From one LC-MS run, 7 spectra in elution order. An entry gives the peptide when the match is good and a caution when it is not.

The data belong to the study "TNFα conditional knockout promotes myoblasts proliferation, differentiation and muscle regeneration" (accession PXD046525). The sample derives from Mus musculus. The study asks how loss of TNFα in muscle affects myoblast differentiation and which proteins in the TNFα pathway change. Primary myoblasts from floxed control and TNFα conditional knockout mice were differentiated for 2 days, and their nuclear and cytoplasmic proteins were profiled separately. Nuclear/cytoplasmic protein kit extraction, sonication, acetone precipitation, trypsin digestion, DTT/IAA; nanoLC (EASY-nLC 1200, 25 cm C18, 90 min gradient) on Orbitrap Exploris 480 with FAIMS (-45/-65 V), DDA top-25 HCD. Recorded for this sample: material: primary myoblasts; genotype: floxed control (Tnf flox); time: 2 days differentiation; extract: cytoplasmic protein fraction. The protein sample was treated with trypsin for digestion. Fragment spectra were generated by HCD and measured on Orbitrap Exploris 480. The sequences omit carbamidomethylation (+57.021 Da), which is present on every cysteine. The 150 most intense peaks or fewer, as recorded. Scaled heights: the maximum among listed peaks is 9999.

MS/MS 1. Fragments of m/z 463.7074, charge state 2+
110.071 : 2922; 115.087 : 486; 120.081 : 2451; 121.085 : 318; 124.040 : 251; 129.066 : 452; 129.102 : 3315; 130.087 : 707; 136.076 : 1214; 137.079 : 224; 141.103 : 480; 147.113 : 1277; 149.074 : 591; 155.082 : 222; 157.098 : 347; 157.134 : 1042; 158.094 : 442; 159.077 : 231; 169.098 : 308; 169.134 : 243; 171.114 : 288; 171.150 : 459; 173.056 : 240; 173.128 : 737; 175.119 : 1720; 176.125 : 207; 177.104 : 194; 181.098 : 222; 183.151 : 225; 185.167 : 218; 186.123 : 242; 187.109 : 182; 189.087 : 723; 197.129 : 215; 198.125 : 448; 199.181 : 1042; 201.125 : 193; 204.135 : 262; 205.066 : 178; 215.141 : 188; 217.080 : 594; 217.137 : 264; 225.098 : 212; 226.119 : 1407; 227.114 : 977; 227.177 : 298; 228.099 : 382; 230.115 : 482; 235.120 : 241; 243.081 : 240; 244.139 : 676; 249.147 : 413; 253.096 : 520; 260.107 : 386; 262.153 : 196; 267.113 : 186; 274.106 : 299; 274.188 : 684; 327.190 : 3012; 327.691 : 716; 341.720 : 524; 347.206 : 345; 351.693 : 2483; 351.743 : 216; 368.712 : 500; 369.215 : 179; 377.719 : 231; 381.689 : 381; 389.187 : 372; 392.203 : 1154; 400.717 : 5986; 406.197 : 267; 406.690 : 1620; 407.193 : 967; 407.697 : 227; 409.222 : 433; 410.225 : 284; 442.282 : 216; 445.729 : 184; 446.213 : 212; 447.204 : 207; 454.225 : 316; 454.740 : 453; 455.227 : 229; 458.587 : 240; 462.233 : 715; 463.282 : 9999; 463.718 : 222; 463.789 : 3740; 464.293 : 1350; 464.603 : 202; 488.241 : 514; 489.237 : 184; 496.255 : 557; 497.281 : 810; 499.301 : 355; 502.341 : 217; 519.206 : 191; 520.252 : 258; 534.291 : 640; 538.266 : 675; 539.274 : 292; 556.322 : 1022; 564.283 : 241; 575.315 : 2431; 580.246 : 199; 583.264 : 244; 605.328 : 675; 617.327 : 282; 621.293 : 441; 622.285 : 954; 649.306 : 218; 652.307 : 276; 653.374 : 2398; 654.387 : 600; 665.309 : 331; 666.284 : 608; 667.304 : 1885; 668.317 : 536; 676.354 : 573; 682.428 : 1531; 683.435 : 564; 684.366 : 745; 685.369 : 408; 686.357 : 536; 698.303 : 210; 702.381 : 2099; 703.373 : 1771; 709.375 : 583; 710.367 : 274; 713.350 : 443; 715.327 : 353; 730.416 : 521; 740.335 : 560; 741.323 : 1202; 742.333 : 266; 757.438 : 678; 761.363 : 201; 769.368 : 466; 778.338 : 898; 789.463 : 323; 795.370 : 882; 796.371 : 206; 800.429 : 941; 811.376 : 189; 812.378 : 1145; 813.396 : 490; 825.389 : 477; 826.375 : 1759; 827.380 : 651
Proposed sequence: MQEEFSR
Reliability: moderate
Lower-ranked matches: none in contention
Matched peaks: 175.119: y1+, 262.153: y2+, 409.222: y3+, 538.266: y4+, 667.304: y5+, 795.370: y6+, 260.107: b2+, 158.094: y1-NH3+, 244.139: y2-H2O+, 520.252: y4-H2O+, 649.306: y5-H2O+, 778.338: y6-NH3+, 389.187: y6-H2O++, 243.081: b2-NH3+, 120.081: immonium F, 121.085: immonium F isotope, 539.274: y4+ isotope, 796.371: y6+ isotope

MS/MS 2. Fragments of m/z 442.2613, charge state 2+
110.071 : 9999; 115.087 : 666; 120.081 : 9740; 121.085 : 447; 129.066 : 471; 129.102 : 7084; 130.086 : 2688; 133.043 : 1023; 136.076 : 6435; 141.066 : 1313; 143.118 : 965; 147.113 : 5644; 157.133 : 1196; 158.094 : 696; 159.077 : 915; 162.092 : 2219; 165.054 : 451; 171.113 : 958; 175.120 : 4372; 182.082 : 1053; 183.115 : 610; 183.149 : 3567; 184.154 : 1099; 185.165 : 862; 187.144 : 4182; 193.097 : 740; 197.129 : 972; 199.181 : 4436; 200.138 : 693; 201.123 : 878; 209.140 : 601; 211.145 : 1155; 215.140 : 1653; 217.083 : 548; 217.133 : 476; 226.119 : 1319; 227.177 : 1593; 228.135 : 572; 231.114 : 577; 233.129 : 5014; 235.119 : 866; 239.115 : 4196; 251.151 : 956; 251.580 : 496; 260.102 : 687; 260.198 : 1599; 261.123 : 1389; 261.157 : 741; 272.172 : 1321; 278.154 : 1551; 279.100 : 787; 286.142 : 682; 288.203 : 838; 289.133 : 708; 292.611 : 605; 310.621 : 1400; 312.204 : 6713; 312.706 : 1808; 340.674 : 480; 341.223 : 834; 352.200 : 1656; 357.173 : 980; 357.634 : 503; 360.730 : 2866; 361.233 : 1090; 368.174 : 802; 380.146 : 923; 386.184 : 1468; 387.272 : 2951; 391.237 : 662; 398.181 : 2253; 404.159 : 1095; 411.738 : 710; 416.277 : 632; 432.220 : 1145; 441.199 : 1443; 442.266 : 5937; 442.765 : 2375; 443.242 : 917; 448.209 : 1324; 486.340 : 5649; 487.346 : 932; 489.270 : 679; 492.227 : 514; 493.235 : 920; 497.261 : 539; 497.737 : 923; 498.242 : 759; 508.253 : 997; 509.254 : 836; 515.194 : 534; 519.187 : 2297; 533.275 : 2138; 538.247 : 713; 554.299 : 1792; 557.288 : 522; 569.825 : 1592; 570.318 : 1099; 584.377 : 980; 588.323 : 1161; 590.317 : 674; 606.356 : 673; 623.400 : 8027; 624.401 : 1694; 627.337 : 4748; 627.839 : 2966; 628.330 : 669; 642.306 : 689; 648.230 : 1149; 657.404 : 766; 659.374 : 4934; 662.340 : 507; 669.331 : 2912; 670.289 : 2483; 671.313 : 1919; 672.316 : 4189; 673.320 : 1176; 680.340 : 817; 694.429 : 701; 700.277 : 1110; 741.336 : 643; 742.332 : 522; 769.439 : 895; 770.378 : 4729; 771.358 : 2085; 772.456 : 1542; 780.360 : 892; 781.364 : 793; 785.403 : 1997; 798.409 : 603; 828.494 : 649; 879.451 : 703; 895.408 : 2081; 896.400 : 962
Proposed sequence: (+26.02)-YAHVVLR
Reliability: moderate
Lower-ranked matches: none in contention
Matched peaks: 175.120: y1+, 288.203: y2+, 387.272: y3+, 486.340: y4+, 623.400: y5+, 312.204: y5++, 694.429: y6+, 261.123: b2+, 398.181: b3+, 158.094: y1-NH3+, 162.092: a1+, 233.129: a2+, 110.071: immonium H, 136.076: immonium Y, 312.706: y5++ isotope, 487.346: y4+ isotope, 624.401: y5+ isotope

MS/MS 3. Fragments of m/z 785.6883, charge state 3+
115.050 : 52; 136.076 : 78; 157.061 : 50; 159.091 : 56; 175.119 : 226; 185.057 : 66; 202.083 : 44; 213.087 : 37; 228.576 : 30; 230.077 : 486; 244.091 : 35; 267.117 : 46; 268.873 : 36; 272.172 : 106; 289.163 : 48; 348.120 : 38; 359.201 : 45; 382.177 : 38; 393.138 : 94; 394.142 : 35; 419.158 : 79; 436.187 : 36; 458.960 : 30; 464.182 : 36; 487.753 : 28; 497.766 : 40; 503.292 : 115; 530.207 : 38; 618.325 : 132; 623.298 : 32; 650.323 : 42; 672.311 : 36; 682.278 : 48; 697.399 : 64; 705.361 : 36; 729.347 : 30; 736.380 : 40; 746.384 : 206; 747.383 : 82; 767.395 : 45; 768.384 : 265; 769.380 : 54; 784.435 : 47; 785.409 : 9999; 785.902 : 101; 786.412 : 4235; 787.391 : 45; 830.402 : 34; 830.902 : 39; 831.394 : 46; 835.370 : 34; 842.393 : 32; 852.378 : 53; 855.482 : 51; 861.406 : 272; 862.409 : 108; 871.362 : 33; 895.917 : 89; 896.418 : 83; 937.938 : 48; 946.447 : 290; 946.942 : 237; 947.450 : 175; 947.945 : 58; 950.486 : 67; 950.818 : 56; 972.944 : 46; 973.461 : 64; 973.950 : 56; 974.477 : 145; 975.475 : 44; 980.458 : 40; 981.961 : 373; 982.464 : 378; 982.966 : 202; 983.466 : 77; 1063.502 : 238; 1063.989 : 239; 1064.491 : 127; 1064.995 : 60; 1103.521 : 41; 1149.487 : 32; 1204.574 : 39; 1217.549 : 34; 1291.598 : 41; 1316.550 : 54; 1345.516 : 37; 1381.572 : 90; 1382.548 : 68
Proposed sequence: N(+0.98)NYATMRPDSTEIDQDTINR
Reliability: weak
Lower-ranked matches: NN(+0.98)YATMRPDSTEIDQDTINR (weak)
The peaks do not settle the modification site.
Matched peaks (best match): 175.119: y1+, 289.163: y2+, 503.292: y4+, 618.325: y5+, 746.384: y6+, 861.406: y7+, 974.477: y8+, 487.753: y8++, 1103.521: y9+, 1204.574: y10+, 1291.598: y11+, 830.402: y14++, 895.917: y15++, 946.447: y16++, 981.961: y17++, 1063.502: y18++, 230.077: b2+, 393.138: b3+, 464.182: b4+, 852.378: b7+, 1381.572: b12+, 729.347: y6-NH3+, 937.938: y16-NH3++, 972.944: y17-H2O++, 973.461: y17-NH3++, 682.278: b12-H2O++, 202.083: a2+, 436.187: a4+, 213.087: int(PD), 530.207: int(PDSTE), 136.076: immonium Y, 394.142: b3+ isotope, 747.383: y6+ isotope, 830.902: y14++ isotope, 862.409: y7+ isotope, 896.418: y15++ isotope, 946.942: y16++ isotope, 947.450: y16++ 2nd isotope, 947.945: y16++ 3rd isotope, 975.475: y8+ isotope, 982.464: y17++ isotope, 982.966: y17++ 2nd isotope, 983.466: y17++ 3rd isotope

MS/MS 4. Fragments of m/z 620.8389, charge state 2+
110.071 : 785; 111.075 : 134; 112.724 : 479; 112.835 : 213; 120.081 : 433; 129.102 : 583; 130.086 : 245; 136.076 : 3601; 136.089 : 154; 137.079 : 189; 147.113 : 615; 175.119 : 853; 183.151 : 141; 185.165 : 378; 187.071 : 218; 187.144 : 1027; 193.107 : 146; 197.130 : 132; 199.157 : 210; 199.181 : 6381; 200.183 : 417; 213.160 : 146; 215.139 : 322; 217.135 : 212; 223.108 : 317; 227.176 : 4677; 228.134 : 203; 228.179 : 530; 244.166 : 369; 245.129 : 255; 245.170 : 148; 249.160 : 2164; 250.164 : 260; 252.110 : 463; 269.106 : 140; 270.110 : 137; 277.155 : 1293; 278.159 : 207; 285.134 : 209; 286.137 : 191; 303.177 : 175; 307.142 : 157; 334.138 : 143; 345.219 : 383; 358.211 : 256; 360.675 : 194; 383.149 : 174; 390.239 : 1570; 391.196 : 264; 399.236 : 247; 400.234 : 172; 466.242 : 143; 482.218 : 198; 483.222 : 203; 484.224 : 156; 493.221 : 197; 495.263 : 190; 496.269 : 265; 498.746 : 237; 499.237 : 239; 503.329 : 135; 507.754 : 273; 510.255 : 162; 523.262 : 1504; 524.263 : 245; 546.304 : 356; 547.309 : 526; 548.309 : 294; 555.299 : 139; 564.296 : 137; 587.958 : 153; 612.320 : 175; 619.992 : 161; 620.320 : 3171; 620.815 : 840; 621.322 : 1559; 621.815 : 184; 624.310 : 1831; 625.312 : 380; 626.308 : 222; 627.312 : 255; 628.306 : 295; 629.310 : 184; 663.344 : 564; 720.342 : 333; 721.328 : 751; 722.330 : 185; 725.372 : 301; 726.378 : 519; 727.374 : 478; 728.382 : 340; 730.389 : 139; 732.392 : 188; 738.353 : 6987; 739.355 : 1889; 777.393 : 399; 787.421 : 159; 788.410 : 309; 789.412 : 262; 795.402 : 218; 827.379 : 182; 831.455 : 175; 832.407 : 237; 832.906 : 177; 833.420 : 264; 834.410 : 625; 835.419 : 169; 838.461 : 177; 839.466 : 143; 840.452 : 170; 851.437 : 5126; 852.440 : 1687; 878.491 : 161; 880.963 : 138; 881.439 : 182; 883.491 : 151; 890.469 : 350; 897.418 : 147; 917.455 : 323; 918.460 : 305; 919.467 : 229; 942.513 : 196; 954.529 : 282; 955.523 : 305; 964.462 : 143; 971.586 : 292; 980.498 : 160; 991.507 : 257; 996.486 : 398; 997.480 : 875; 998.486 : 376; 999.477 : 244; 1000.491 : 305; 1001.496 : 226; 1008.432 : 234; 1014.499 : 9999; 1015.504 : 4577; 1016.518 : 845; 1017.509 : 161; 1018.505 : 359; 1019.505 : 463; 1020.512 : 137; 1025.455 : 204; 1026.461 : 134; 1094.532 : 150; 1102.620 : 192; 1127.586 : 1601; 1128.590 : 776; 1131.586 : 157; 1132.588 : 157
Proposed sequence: ILYLNTGYQR
Reliability: very strong
Lower-ranked matches: none in contention
Matched peaks: 175.119: y1+, 303.177: y2+, 466.242: y3+, 523.262: y4+, 624.310: y5+, 738.353: y6+, 851.437: y7+, 1014.499: y8+, 507.754: y8++, 1127.586: y9+, 564.296: y9++, 227.176: b2+, 390.239: b3+, 720.342: y6-H2O+, 721.328: y6-NH3+, 360.675: y6-H2O++, 833.420: y7-H2O+, 834.410: y7-NH3+, 996.486: y8-H2O+, 997.480: y8-NH3+, 498.746: y8-H2O++, 499.237: y8-NH3++, 199.181: a2+, 612.320: precursor-NH3++, 228.134: int(LN), 249.160: int(LY-CO), 277.155: int(LY), 391.196: int(YLN), 136.076: immonium Y, 137.079: immonium Y isotope, 200.183: a2+ isotope, 228.179: b2+ isotope, 250.164: int(LY-CO) isotope, 278.159: int(LY) isotope, 524.263: y4+ isotope, 625.312: y5+ isotope, 722.330: y6-NH3+ isotope, 739.355: y6+ isotope, 835.419: y7-NH3+ isotope, 852.440: y7+ isotope, 998.486: y8-NH3+ isotope, 1015.504: y8+ isotope, 1128.590: y9+ isotope

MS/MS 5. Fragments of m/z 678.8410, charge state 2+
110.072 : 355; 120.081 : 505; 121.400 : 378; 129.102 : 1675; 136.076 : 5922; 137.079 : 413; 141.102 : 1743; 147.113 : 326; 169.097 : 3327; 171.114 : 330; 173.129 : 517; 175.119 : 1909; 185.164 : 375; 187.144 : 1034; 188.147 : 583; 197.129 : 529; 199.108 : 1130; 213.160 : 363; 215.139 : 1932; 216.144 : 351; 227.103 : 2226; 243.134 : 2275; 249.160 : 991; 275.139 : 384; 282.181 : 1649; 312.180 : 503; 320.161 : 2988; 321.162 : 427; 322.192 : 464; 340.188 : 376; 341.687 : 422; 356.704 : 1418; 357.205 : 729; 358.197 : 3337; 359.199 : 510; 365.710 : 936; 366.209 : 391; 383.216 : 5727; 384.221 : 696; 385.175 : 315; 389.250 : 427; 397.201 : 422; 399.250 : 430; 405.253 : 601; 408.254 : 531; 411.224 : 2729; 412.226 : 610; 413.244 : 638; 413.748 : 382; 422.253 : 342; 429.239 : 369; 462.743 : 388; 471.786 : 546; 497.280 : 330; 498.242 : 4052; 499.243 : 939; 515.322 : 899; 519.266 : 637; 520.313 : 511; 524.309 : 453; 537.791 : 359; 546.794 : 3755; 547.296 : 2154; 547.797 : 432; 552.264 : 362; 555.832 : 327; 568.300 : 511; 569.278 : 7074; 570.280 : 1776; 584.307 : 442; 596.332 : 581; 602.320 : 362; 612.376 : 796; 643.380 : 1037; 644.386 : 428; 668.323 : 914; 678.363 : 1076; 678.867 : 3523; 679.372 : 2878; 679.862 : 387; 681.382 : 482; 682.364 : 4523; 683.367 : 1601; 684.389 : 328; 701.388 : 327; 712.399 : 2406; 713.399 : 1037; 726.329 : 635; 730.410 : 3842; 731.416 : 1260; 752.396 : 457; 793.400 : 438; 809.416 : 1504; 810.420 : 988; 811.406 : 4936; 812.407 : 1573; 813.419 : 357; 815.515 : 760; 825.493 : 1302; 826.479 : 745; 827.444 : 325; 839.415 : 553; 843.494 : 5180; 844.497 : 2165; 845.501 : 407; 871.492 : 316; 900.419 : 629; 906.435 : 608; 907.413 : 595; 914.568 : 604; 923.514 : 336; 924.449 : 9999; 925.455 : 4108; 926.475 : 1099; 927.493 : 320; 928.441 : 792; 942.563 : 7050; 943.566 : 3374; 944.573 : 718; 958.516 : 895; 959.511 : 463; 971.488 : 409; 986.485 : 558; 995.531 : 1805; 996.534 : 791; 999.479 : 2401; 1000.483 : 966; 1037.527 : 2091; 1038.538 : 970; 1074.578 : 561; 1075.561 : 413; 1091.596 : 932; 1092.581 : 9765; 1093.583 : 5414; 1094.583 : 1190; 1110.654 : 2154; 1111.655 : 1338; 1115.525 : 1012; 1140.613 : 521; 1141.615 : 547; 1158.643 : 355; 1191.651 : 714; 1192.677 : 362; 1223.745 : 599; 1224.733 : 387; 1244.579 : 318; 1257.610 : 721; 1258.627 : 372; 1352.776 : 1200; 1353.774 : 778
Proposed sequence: VGYIN(+0.98)GTFDLTR
Reliability: strong
Lower-ranked matches: none in contention
Matched peaks: 175.119: y1+, 389.250: y3+, 752.396: y6+, 809.416: y7+, 924.449: y8+, 1037.527: y9+, 519.266: y9++, 1257.610: y11+, 320.161: b3+, 906.435: y8-H2O+, 907.413: y8-NH3+, 129.102: a2+, 120.081: immonium F, 136.076: immonium Y, 137.079: immonium Y isotope, 321.162: b3+ isotope, 810.420: y7+ isotope, 925.455: y8+ isotope, 1038.538: y9+ isotope

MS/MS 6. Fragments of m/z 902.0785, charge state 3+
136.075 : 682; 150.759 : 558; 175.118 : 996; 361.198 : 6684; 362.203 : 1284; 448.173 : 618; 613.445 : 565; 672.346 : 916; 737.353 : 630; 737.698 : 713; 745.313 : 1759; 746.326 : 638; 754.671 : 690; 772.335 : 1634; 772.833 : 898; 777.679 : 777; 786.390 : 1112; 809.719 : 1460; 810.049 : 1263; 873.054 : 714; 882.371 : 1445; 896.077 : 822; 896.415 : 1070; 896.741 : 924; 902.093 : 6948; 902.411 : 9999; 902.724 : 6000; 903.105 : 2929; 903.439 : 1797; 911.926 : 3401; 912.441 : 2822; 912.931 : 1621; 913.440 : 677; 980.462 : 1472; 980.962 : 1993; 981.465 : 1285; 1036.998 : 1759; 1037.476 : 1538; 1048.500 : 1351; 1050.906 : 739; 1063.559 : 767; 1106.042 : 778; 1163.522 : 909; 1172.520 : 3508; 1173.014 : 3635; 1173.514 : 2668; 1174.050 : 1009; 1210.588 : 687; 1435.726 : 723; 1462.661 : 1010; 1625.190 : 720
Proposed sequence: YDTDHLHPDLWQIFDNPVDWR with a sodium ion in place of a proton (+21.982 Da); the site is not settled
Reliability: weak
Lower-ranked matches: none in contention
Matched peaks: 175.118: y1+, 361.198: y2+, 672.346: y5+, 786.390: y6+, 1048.500: y8+, 911.926: y14++, 980.462: y15++, 1036.998: y16++, 745.313: b6+, 882.371: b7+, 772.335: b12++, 1172.520: b19++, 1163.522: b19-H2O++, 896.077: precursor-H2O+++, 136.075: immonium Y, 362.203: y2+ isotope, 772.833: b12++ isotope, 896.415: precursor-H2O+++ isotope, 896.741: precursor-H2O+++ 2nd isotope, 980.962: y15++ isotope, 981.465: y15++ 2nd isotope, 1173.014: b19++ isotope, 1173.514: b19++ 2nd isotope

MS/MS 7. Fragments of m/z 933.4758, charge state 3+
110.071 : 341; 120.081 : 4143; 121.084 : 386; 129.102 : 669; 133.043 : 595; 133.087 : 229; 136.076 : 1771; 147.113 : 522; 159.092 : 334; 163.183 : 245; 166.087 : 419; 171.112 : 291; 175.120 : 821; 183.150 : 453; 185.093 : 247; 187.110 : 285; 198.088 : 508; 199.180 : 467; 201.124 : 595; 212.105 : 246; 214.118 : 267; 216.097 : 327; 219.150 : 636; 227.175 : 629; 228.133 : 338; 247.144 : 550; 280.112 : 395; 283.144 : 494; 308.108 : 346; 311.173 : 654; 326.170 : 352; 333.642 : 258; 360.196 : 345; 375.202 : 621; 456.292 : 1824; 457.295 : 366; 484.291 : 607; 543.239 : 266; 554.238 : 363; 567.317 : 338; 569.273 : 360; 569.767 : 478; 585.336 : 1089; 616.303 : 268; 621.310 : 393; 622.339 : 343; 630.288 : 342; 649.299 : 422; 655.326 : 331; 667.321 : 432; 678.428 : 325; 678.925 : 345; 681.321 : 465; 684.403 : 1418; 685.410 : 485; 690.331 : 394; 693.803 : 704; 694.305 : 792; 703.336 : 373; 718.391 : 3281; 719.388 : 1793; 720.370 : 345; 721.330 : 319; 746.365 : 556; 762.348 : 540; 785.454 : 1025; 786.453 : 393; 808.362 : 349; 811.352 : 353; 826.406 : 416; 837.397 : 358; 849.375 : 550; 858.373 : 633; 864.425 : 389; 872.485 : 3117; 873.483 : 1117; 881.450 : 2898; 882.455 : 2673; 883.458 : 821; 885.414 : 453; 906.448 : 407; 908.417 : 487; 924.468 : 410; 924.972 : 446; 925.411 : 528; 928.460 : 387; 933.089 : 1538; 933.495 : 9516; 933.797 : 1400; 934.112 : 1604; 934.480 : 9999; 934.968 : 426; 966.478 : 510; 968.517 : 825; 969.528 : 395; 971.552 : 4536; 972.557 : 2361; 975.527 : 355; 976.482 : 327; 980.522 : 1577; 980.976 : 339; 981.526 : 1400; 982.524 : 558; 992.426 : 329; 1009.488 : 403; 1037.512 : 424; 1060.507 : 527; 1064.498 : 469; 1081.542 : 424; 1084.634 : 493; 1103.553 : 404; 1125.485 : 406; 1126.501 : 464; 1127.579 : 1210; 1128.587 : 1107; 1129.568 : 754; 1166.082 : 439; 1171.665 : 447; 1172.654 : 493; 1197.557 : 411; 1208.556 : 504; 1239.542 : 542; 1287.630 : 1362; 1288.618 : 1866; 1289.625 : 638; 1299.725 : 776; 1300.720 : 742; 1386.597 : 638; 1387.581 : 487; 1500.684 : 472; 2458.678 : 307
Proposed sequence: VFQSNAN(+0.98)YAENFIQSIVSTVEPALR
Reliability: weak
Lower-ranked matches: VFQSN(+0.98)ANYAENFIQSIVSTVEPALR (weak)
The peaks do not settle the modification site.
Matched peaks (best match): 175.120: y1+, 456.292: y4+, 585.336: y5+, 684.403: y6+, 785.454: y7+, 872.485: y8+, 971.552: y9+, 1084.634: y10+, 1171.665: y11+, 1299.725: y12+, 247.144: b2+, 375.202: b3+, 762.348: b7+, 925.411: b8+, 1125.485: b10+, 1239.542: b11+, 1386.597: b12+, 567.317: y5-H2O+, 1103.553: y20-NH3++, 630.288: b6-NH3+, 219.150: a2+, 326.170: int(VEP), 120.081: immonium F, 136.076: immonium Y, 121.084: immonium F isotope, 457.295: y4+ isotope, 685.410: y6+ isotope, 786.453: y7+ isotope, 873.483: y8+ isotope, 972.557: y9+ isotope, 1300.720: y12+ isotope